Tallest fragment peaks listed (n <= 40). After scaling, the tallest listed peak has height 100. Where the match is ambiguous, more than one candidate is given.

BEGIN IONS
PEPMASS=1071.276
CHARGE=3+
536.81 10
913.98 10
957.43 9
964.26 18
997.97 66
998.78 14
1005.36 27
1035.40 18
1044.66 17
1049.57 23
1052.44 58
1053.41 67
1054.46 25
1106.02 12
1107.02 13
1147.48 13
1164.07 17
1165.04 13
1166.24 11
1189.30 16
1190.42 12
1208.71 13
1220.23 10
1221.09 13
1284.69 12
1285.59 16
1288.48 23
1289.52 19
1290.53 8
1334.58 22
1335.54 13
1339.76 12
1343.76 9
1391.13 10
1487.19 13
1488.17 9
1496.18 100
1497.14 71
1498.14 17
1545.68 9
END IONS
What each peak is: nothing assigned
Best match: unknown
Observed mass: 3210.806 Da

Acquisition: Sample: Homo sapiens. Proteolysis: trypsin. Measurements were performed with LTQ Orbitrap Velos as the instrument. Expect fragment mass errors of up to 0.5 m/z.